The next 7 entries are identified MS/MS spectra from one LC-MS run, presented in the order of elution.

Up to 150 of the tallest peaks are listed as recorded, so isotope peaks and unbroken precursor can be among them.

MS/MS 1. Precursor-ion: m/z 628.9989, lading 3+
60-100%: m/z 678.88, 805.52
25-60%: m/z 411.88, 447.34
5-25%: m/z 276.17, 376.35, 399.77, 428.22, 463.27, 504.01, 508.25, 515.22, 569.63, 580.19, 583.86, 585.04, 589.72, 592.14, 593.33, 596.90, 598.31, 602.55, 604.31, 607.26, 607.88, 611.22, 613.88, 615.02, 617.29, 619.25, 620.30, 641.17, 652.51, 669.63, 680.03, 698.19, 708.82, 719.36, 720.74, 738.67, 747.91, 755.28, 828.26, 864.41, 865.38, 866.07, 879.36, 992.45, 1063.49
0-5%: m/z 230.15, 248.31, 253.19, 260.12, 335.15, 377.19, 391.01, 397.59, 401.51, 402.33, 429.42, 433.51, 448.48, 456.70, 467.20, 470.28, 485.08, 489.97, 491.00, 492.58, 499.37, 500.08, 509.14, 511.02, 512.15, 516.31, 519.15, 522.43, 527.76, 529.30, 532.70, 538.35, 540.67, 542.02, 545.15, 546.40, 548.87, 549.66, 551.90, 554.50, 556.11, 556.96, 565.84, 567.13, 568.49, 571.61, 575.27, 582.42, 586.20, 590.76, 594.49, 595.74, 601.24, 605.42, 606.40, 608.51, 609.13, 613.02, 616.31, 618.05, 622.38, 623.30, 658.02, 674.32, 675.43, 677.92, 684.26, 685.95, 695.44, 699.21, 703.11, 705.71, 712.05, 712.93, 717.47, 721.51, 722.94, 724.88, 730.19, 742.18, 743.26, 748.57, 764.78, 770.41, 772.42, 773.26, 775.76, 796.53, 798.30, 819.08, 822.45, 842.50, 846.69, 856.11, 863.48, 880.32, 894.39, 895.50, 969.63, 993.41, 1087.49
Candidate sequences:
- [+229.1629]-TAIHK[+42.0106]ALC[+57.0215]DNVDTR	confident
Monoisotopic mass: 1883.9726 Da | Mass error: +1.2 ppm | Cleavages seen: 8 of 13 | Protein: Cysteine--tRNA ligase, cytoplasmic (CARS1, P49589)
Interpreted peaks: 276.17 y2 | 411.88 b5^2 or y10^3 | 428.22 b9^3 | 447.34 b6^2 | 504.01 b7^2 | 515.22 b3 | 516.31 b3 isotope | 583.86 b8^2 | 604.31 y5 | 605.42 y5 isotope | 617.29 y10^2 | 652.51 b4 | 719.36 y6 | 805.52 b12^2 | 822.45 b5 | 879.36 y7 | 880.32 y7 isotope | 992.45 y8 | 993.41 y8 isotope | 1063.49 y9

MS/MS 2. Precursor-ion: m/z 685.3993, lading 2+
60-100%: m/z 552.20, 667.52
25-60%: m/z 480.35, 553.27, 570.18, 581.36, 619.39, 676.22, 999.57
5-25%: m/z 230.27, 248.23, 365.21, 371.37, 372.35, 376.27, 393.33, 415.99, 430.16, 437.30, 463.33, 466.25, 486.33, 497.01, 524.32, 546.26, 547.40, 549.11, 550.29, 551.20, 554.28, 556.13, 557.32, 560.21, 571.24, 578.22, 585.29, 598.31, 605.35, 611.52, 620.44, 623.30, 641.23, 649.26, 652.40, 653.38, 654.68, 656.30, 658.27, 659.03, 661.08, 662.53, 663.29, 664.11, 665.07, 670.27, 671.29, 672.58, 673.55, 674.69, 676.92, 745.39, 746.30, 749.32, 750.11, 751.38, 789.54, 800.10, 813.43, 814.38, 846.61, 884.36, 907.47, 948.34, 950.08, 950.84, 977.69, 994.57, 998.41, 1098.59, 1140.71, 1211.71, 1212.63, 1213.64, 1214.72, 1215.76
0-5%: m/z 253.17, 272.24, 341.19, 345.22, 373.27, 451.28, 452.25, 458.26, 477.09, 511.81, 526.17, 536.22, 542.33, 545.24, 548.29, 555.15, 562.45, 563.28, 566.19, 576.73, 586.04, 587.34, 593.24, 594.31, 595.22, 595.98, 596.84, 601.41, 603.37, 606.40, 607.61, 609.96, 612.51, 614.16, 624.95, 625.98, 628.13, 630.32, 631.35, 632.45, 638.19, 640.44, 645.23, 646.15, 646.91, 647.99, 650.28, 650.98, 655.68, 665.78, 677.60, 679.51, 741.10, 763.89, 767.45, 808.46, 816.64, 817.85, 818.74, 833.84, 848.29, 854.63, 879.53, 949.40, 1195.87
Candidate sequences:
- [+229.1629]-YMGK[+42.0106]GVSK[+229.1629]	confident
Monoisotopic mass: 1368.7841 Da | Mass error: -0.0 ppm | Cleavages seen: 7 of 7 | Protein: Alpha-enolase (ENO1, P06733)
Interpreted peaks: 376.27 y1 | 393.33 b1 | 463.33 y2 | 480.35 y7-H2O^2 | 524.32 b2 | 562.45 y3 | 581.36 b3 | 601.41 y4-H2O | 619.39 y4 | 620.44 y4 isotope | 676.22 p-H2O^2 | 751.38 b4 | 789.54 y5 | 808.46 b5 | 846.61 y6 | 907.47 b6 | 977.69 y7 | 994.57 b7

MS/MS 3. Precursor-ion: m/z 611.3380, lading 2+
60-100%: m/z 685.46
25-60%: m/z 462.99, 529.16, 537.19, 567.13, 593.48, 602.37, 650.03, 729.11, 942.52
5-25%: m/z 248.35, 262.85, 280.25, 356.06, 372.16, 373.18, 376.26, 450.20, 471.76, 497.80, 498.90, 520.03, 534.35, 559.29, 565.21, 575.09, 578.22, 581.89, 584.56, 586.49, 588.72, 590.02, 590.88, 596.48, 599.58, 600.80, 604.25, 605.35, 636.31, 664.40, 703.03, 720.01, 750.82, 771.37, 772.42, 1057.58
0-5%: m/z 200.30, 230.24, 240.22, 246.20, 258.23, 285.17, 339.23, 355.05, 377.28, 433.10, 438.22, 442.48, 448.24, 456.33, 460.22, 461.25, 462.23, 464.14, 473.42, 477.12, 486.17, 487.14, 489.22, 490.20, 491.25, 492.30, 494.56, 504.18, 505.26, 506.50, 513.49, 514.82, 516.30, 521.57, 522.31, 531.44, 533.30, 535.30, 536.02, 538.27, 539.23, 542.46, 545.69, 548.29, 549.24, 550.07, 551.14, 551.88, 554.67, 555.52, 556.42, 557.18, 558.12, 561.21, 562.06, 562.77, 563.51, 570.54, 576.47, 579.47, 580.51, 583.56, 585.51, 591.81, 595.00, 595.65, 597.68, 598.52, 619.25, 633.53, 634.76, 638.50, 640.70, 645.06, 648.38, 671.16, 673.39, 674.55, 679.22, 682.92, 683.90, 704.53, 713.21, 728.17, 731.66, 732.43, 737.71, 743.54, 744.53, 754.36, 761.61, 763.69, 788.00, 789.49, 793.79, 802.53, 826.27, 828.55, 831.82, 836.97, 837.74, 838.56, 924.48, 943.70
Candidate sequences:
- [+229.1629]-ADGIVSK[+42.0106]NF	probable
Monoisotopic mass: 1220.6604 Da | Mass error: +0.9 ppm | Cleavages seen: 5 of 8 | Protein: Small ribosomal subunit protein eS21 (RPS21, P63220)
Interpreted peaks: 280.25 y2 | 450.20 y3 | 471.76 b7^2 | 529.16 b8^2 | 537.19 y4 | 538.27 y4 isotope | 586.49 b4 | 602.37 p-H2O^2 | 636.31 y5 | 685.46 b5 | 772.42 b6 | 942.52 b7 | 943.70 b7 isotope

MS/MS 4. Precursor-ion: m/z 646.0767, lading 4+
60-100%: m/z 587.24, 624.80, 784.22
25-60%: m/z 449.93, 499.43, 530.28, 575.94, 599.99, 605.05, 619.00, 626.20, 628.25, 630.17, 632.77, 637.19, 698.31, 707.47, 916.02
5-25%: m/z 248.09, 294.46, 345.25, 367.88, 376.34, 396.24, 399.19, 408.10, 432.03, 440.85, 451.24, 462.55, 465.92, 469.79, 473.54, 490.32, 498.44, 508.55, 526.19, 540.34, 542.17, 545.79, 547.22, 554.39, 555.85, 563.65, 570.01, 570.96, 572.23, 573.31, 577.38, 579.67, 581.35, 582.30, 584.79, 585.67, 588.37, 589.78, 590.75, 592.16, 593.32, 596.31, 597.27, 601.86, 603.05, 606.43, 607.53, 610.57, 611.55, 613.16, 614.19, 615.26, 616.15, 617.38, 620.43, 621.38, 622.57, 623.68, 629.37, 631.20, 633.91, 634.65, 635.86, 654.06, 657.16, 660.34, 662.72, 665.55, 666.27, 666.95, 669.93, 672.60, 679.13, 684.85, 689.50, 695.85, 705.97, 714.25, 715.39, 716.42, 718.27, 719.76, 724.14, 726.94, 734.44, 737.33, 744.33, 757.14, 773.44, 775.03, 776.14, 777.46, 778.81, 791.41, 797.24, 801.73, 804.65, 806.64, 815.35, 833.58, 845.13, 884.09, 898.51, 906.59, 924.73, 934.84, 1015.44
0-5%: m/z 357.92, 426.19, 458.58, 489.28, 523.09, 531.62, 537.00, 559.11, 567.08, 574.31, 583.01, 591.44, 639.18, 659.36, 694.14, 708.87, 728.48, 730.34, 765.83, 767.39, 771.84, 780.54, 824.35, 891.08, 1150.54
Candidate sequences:
- [+229.1629]-IGGDAATTVNNSTPDFGFGGQK[+42.0106]R	confident
Monoisotopic mass: 2580.2771 Da | Mass error: +0.2 ppm | Cleavages seen: 14 of 22 | Protein: Far upstream element-binding protein 2 (KHSRP, Q92945)
Interpreted peaks: 345.25 y2 | 367.88 y6^2 | 530.28 y4 | 572.23 b4 | 573.31 b4 isotope | 575.94 y10^2 | 587.24 y5 | 588.37 y5 isotope | 622.57 b11^2 | 626.20 y11^2 | 669.93 y12^2 | 714.25 b6 | 715.39 b6 isotope | 716.42 b13^2 or y6-H2O | 726.94 y13^2 | 734.44 y6 | 784.22 y14^2 | 791.41 y7 | 815.35 b7 | 833.58 y15^2 | 884.09 y16^2 | 898.51 b8-H2O | 924.73 b17^2 | 1015.44 b9 | 1150.54 y10

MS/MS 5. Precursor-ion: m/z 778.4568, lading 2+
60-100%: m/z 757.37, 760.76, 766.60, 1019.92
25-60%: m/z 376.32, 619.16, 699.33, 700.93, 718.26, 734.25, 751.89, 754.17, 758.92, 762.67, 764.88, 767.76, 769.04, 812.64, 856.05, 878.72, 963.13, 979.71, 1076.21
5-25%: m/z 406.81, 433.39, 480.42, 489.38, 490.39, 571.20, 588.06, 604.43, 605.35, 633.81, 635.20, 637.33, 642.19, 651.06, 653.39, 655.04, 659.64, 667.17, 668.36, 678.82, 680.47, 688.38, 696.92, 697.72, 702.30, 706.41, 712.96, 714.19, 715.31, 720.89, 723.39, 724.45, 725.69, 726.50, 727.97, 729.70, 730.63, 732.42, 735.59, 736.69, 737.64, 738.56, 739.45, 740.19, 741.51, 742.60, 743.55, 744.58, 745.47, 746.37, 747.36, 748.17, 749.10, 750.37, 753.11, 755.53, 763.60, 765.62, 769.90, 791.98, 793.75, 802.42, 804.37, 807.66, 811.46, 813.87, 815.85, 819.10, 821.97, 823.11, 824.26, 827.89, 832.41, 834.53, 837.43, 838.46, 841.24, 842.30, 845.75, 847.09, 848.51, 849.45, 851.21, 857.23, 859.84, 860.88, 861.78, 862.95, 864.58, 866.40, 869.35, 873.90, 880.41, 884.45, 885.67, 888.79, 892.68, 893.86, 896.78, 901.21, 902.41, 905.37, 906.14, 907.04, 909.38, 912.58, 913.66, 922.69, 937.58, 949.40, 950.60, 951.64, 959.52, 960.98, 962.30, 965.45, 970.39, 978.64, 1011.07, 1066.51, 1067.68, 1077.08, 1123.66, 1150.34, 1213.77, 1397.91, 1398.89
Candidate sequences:
- [+229.1629]-IFSFNVWGK[+229.1629]	probable
Monoisotopic mass: 1554.8964 Da | Mass error: +1.7 ppm | Cleavages seen: 7 of 8 | Protein: B-cell receptor-associated protein 29 (BCAP29, Q9UHQ4)
Interpreted peaks: 376.32 y1 | 433.39 y2 | 706.41 b4-H2O | 718.26 y4 | 724.45 b4 | 832.41 y5 | 838.46 b5 | 937.58 b6 | 979.71 y6 | 1066.51 y7 | 1123.66 b7

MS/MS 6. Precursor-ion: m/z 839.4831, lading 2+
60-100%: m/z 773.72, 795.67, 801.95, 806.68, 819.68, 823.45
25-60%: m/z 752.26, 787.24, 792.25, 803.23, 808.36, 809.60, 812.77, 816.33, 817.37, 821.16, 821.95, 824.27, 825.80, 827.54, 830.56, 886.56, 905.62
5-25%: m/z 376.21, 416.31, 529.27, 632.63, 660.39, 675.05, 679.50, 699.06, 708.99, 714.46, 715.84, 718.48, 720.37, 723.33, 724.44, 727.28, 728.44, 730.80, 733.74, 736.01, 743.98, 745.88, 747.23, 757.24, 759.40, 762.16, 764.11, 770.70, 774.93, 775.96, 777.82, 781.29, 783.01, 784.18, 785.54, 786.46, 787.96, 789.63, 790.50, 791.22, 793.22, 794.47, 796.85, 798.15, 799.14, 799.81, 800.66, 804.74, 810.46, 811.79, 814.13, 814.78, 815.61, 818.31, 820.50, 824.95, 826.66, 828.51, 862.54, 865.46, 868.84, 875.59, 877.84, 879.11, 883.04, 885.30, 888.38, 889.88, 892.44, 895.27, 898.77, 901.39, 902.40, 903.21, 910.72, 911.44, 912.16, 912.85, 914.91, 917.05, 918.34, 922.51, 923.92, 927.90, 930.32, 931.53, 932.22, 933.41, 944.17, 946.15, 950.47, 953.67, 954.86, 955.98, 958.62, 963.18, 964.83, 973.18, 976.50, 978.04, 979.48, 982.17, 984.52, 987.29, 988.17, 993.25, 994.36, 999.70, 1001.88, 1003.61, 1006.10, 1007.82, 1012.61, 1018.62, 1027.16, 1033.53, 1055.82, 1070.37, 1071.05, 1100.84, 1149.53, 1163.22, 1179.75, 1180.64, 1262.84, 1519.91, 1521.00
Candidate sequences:
- [+229.1629]-SVLMLIIC[+57.0215]SSAVR	probable
Monoisotopic mass: 1676.9520 Da | Mass error: -0.2 ppm | Cleavages seen: 6 of 12 | Protein: Protein CMSS1 (CMSS1, Q9BQ75)
Interpreted peaks: 416.31 b2 | 529.27 b3 | 660.39 b4 | 679.50 y6 | 773.72 b5 | 830.56 p-H2O^2 | 886.56 b6 | 905.62 y8 | 999.70 b7 | 1018.62 y9 | 1149.53 y10 | 1262.84 y11

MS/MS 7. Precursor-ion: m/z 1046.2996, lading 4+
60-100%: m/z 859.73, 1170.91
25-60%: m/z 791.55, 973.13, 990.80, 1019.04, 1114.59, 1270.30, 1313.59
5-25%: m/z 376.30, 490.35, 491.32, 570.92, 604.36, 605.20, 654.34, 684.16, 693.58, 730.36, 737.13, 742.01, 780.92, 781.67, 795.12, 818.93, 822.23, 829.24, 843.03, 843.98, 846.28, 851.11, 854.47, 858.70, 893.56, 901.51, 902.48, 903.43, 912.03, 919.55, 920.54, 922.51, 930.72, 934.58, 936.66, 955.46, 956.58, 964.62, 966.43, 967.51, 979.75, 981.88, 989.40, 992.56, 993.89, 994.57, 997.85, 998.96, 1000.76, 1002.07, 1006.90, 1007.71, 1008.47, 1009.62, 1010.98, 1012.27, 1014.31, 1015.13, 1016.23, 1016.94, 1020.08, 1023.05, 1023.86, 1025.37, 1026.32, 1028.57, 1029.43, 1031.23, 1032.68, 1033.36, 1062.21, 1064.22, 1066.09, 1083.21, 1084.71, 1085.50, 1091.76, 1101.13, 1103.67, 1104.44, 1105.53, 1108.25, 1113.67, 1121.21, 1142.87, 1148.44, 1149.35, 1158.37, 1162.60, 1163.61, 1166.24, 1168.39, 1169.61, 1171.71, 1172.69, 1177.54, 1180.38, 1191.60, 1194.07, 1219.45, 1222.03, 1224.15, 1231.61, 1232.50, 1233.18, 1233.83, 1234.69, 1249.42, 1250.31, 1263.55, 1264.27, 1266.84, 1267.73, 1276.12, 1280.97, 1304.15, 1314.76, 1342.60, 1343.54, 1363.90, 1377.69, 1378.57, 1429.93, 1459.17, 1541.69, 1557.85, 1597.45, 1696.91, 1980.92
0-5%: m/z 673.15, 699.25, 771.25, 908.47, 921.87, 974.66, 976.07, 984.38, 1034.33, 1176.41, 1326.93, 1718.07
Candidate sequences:
- [+229.1629]-LFNPNDDGK[+229.1629]EEPPTTLLWVQYYLAQHYDK[+229.1629]	confident
Monoisotopic mass: 4181.1718 Da | Mass error: -0.6 ppm | Cleavages seen: 17 of 28 | Protein: N-alpha-acetyltransferase 15, NatA auxiliary subunit (NAA15, Q9BXJ9)
Interpreted peaks: 376.30 y1 | 490.35 b2 | 604.36 b3 | 654.34 y3 | 791.55 y4 | 795.12 b10^2 | 829.24 y11^2 | 859.73 b11^2 | 919.55 y5 | 920.54 y5 isotope | 930.72 b6 | 990.80 y6 | 1028.57 b7-NH3 | 1029.43 b7-NH3 isotope | 1084.71 b8-H2O | 1103.67 y7 | 1114.59 b16^2 | 1170.91 b17^2 | 1194.07 y26^3 | 1233.18 y18^2 | 1266.84 y8 | 1267.73 y8 isotope | 1313.59 b19^2 | 1377.69 b20^2 | 1429.93 y9 | 1459.17 b21^2 | 1557.85 y10 | 1718.07 b11

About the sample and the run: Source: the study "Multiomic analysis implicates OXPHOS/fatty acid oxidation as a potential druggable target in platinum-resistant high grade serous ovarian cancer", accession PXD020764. Sampled organism(s): Homo sapiens. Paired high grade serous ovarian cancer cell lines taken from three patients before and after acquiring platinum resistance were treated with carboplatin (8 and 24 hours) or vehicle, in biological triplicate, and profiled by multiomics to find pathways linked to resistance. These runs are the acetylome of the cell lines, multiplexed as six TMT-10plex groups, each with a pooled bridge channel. Cell lysates digested, acetyl-lysine peptides enriched with an antibody, TMT-10plex labelled with a pooled bridge channel, analysed by LC-MS/MS on an Orbitrap Fusion. The sample: material: cells; health: high grade serous ovarian cancer; extract: acetyl-lysine peptide enrichment (acetylome); multiplexed conditions: cell line pairs (platinum-sensitive and resistant), carboplatin 8 h, 24 h or vehicle, plus bridge channel. The protease used was trypsin. These are CID spectra acquired on Orbitrap Fusion. Expect fragment mass errors of up to 0.5 m/z.